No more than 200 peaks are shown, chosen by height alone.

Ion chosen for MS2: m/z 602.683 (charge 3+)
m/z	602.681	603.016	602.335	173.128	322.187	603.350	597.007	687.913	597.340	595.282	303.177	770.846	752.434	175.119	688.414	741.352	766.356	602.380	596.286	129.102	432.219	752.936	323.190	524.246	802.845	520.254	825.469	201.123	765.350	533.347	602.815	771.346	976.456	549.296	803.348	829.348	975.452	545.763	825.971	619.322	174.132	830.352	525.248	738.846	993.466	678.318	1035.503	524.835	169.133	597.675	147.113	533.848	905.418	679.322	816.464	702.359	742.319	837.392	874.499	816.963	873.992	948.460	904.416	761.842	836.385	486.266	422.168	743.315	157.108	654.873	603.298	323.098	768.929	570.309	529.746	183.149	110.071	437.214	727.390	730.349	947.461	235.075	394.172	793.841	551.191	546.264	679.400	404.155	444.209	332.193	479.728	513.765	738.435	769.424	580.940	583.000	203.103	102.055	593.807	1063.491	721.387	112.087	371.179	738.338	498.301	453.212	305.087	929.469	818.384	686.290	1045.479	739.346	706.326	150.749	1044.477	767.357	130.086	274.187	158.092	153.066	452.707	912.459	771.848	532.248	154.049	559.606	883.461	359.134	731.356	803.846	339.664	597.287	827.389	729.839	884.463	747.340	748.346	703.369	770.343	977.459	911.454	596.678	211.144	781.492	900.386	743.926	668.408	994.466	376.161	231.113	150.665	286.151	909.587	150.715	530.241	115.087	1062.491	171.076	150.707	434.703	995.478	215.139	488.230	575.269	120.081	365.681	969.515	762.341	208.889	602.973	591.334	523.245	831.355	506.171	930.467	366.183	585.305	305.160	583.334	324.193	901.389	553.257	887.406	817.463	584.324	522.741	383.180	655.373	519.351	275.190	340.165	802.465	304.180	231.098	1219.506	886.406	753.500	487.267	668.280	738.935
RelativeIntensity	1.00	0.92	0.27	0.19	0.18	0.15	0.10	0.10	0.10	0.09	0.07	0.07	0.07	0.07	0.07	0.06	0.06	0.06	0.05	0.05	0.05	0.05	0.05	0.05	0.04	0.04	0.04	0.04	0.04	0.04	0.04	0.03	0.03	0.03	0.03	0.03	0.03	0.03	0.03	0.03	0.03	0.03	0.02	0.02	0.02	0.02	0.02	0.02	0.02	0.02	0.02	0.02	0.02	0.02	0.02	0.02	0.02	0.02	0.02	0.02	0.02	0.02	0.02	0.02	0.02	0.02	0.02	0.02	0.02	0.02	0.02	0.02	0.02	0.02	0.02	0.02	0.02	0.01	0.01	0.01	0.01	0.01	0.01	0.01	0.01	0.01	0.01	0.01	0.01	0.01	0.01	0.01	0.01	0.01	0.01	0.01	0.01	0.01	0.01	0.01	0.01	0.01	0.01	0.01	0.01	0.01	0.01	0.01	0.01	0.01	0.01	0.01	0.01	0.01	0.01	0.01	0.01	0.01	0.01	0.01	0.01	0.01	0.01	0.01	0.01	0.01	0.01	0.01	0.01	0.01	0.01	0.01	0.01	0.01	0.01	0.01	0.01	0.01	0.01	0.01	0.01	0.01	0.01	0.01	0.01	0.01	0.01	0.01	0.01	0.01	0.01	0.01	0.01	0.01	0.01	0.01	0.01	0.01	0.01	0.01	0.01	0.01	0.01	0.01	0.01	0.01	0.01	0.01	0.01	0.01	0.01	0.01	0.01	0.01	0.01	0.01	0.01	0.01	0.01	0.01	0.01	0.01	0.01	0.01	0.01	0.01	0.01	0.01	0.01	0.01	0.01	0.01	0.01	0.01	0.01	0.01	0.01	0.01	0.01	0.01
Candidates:
1) RIVEGILKRPPDEQR (near certain)
Mods: none
Molecular formula: C78H136N26O23
Calculated monoisotopic mass: 1805.0272 Da
Share of listed intensity explained: 50%
Backbone bonds with an ion: 10 of 14
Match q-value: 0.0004
Protein's organism: Homo sapiens
Observed mass: 1805.027 Da
Order not fixed by the main ion series: V3-E4, G5-I6, P10-D12
What each peak is: Imm-E = 102.055; Imm-R-NH3 = 112.087; y1-H2O = 157.108; y1-NH3 = 158.092; y1 = 175.119; y2-NH3 = 286.151; y2 = 303.177; y2 iso1 = 304.180; y6(2+) = 371.179; y3 = 432.219; b4 = 498.301; b9-NH3(2+) = 524.835; b9(2+) = 533.347; b9(2+) iso1 = 533.848; parent-H2O(3+) = 596.678; parent-NH3(3+) = 597.007; parent-NH3(3+) iso1 = 597.340; parent-NH3(3+) iso2 = 597.675; parent(3+) = 602.681; parent(3+) iso1 = 603.016; parent(3+) iso2 = 603.350; y11(2+) = 654.873; y11(2+) iso1 = 655.373; b6 = 668.408; b12-NH3(2+) = 679.400; b12(2+) = 687.913; b12(2+) iso1 = 688.414; y6 = 741.352; b13-NH3(2+) = 743.926; b13(2+) = 752.434; b13(2+) iso1 = 752.936; a7 = 753.500; y13(2+) = 768.929; y13(2+) iso1 = 769.424; b7 = 781.492; b14(2+) = 816.464; b14(2+) iso1 = 816.963; b14(2+) iso2 = 817.463; y14(2+) = 825.469; y14(2+) iso1 = 825.971; b8 = 909.587

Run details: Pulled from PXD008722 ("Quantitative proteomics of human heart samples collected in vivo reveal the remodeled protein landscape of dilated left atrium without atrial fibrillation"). This sample is of Homo sapiens origin. Protease for the digest: trypsin. Data were collected with HCD fragmentation on Q Exactive.